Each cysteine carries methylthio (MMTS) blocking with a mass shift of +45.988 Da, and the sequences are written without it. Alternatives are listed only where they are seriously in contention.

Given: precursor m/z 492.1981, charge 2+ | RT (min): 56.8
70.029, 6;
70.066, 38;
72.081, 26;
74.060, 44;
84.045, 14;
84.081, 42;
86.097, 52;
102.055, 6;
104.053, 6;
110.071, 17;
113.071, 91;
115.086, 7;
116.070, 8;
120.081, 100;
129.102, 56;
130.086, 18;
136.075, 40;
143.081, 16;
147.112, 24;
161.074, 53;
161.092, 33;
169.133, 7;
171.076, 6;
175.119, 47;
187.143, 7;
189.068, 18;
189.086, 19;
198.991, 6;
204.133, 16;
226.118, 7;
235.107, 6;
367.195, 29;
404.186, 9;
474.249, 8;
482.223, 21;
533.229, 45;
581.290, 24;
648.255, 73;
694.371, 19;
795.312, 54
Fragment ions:
84.045: immonium E-H2O
102.055: immonium E
104.053: immonium M
120.081: immonium F
161.074: a2
175.119: y1
189.068: b2
404.186: y3
533.229: y4
648.255: y5
Putative IDs: {"GMFDENDR": "secure"}
Molecular formula: C39H58N12O16S; Theoretical neutral mass: 982.3814 Da; Precursor mass error: +0.2 ppm; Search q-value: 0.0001; Source protein: eIF-2-alpha kinase activator GCN1 (GCN1, P33892); Species: Saccharomyces cerevisiae; Observed mass: 982.382 Da; Residues the ladder does not order: G1-M2, N6-D7
Probable co-eluting peptide: TSTLVDYGK (2+, m/z 492.26): y1 147.112, b2 189.086, y2 204.133, y3 367.195, y4 482.223, y5 581.290, y6 694.371

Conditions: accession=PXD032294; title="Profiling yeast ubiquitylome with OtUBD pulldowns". organism=Saccharomyces cerevisiae. Sample conditions: material: whole cell lysate, affinity pulldown eluate; medium: YPD; time: mid-exponential phase. Digestion of the proteins employed trypsin. Measurements were performed with Q Exactive as the instrument.